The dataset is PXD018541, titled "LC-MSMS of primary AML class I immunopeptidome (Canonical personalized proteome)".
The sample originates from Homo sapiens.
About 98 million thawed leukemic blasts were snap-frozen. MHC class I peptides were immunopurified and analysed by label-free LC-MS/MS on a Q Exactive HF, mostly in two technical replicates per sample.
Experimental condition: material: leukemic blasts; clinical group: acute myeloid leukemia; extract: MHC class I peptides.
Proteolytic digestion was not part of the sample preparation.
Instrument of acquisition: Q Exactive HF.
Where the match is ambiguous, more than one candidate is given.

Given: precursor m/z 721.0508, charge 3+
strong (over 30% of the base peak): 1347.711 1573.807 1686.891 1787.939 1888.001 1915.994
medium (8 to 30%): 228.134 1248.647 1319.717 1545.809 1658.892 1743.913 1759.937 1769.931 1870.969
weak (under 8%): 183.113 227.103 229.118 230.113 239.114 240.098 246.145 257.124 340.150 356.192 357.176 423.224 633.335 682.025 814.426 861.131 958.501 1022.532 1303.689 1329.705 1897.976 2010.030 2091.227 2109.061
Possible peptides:
1. SRGSQQYRALTVPELTQQV [good, 90%]
Modified residues: none; Chemical formula: C92H153N29O31; Calculated monoisotopic mass: 2160.1287 Da; Error: +0.9 ppm; Intensity explained: 90%; From protein: Tubulin beta chain (TUBB, P07437); Observed mass: 2160.131 Da; Order taken from the database: S1-T11, P13-E14
Fragment assignments:
ion	m/z
y2	246.145
y7	814.426
b11	1248.647
b12	1347.711
b14	1573.807
b15	1686.891
b16	1787.939
b17	1915.994
b17^2	958.501
b18^2	1022.532
y2-H2O	228.134
y2-NH3	229.118
y3-H2O	356.192
y3-NH3	357.176
b12-H2O	1329.705
b16-H2O	1769.931
b17-H2O	1897.976
a12	1319.717
a14	1545.809
a15	1658.892
a16	1759.937
a17	1888.001
PE internal	227.103
TQ internal	230.113
QQ internal	257.124